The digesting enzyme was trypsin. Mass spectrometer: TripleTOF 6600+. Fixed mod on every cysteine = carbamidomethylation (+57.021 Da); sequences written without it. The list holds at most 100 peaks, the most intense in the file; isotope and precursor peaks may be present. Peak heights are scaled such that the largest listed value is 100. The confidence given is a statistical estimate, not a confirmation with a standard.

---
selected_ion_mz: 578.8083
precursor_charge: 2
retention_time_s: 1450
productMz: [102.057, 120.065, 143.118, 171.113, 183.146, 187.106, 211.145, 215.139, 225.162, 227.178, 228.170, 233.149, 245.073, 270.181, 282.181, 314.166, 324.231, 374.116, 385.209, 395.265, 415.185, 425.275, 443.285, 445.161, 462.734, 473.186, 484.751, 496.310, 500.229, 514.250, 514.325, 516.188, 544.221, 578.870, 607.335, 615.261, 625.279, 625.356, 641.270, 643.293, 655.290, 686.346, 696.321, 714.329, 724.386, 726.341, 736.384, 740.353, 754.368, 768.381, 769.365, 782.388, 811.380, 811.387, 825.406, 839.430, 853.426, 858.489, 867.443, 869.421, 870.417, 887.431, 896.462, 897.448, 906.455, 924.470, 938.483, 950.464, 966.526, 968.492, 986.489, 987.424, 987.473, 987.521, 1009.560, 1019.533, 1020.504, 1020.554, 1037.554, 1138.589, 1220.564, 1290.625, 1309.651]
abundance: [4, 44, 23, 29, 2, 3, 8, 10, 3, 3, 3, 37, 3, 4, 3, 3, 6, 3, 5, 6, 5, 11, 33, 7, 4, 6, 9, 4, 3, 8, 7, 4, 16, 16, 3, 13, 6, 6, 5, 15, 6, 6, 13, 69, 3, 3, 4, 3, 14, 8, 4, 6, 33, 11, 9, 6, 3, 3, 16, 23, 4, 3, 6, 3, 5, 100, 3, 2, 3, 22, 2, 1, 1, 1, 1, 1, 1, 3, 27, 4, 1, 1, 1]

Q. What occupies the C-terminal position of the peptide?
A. That is threonine (T).

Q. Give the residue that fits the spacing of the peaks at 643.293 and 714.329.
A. The peaks are 71.036 apart, matching alanine (A) with residue mass 71.037.

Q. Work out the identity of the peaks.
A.
924.470  b9
714.329  b7
120.065  y1
233.149  y2
443.285  y4
811.380  b8
171.113  b2
1037.554  b10
143.118  a2
869.421  y8-H2O
968.492  y9-H2O
643.293  b6
696.321  b7-H2O
425.275  y4-H2O
215.139  y2-H2O
211.145  internal-PL
514.250  b5
514.325  y5
395.265  internal-APLL
625.356  y6-H2O
473.186  internal-VDEE
625.279  b6-H2O
385.209  b4
906.455  b9-H2O
496.310  y5-H2O
270.181  b3
870.417  y8-H2O iso1
102.057  y1-H2O
374.116  internal-DEE
282.181  internal-APL
887.431  y8
1009.560  a10
1019.533  b10-H2O

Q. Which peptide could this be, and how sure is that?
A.
1. AVVDEEAPLLT	very strong, 99%

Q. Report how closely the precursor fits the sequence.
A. Theoretical m/z = 578.8084, thus error = -0.2 ppm.